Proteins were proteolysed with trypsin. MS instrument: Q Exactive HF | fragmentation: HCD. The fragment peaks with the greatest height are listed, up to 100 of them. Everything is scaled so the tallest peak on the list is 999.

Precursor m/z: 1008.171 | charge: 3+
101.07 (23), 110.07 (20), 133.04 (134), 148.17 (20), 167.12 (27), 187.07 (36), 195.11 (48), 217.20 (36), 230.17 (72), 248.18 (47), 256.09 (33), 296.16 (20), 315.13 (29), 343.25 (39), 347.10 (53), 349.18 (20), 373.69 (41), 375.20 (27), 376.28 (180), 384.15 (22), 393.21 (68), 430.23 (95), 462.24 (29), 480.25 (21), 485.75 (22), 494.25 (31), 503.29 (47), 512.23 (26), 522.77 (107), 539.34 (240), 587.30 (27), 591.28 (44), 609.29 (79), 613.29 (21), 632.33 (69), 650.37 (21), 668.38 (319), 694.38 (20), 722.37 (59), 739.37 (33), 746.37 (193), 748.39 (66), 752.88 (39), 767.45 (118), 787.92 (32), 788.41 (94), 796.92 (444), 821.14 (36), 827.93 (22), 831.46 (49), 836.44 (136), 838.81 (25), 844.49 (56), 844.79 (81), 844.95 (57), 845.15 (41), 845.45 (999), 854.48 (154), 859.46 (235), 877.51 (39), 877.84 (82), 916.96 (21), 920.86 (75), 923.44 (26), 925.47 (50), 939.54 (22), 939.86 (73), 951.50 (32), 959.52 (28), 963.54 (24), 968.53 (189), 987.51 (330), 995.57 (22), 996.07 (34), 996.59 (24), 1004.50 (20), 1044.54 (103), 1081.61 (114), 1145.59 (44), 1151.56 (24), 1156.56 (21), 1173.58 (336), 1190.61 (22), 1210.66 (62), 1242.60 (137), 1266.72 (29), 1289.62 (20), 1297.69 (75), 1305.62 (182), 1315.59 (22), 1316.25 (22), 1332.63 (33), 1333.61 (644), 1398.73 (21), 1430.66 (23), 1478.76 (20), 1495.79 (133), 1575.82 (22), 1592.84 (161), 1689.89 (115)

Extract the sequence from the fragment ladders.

The precursor appears at m/z 1008.171 with charge 3+; its neutral mass is 3021.491 Da.

From a start of water plus a proton (19.018), the y ions read from the C-terminal end:
y1 376.28: +357.26 = K(+229.16)
y2 539.34: +163.06 = Y
y3 668.38: +129.04 = E
y4 767.45: +99.07 = V
y5 854.48: +87.03 = S
y6 968.53: +114.05 = N
y7 1081.61: +113.08 = L/I
y8 1210.66: +129.05 = E
y9 1297.69: +87.03 = S
y10 1398.73: +101.04 = T
y11 1495.79: +97.06 = P
y12 1592.84: +97.05 = P
y13 1689.89: +97.05 = P
Step from the last y ion to MH+: 1332.61 = unidentified residues

b ions, from the N-terminus, starting at a proton (1.007):
b1 343.25: +342.24 = L/I with the terminal +229.16
b2 503.29: +160.04 = C(+57.02)
b3 632.33: +129.04 = E
b4 746.37: +114.04 = N
b5 859.46: +113.09 = L/I
b6 987.51: +128.05 = Q
b7 1044.54: +57.03 = G
b8 1173.58: +129.04 = E
b9 1333.61: +160.03 = C(+57.02)
b10 1430.66: +97.05 = P

The spectrum matches (+229.16)-LC(+57.02)ENLQGEC(+57.02)PPPTSELNSVEYK(+229.16), whose calculated mass is 3021.483 Da. The masses do not tell L from I, so that choice is not read from the ladders.

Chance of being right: 0.99
Assigned peaks: 376.28 is y(1); 539.34 is y(2); 668.38 is y(3); 767.45 is y(4); 854.48 is y(5); 968.53 is y(6); 1081.61 is y(7); 1210.66 is y(8); 1297.69 is y(9); 1398.73 is y(10); 1495.79 is y(11); 748.39 is y(11)^2; 1592.84 is y(12); 796.92 is y(12)^2; 1689.89 is y(13); 845.45 is y(13)^2; 925.47 is y(14)^2; 343.25 is b(1); 503.29 is b(2); 632.33 is b(3); 746.37 is b(4); 859.46 is b(5); 987.51 is b(6); 1044.54 is b(7); 1173.58 is b(8); 1333.61 is b(9); 1430.66 is b(10); 650.37 is y(3)-18; 951.50 is y(6)-17; 1478.76 is y(11)-17; 1575.82 is y(12)-17; 787.92 is y(12)-18^2; 788.41 is y(12)-17^2; 836.44 is y(13)-18^2; 1156.56 is b(8)-17; 831.46 is a(5); 959.52 is a(6); 1305.62 is a(9); 167.12 is internal-PP-28; 187.07 is internal-GE; 195.11 is internal-PP; 296.16 is internal-PPT; 315.13 is internal-QGE; 347.10 is internal-GEC(+57.02); 393.21 is internal-PPPT; 480.25 is internal-PPPTS; 512.23 is internal-PPTSE; 609.29 is internal-PPPTSE; 101.07 is imm(Q); 133.04 is imm(C(cam)); 230.17 is cleaved tag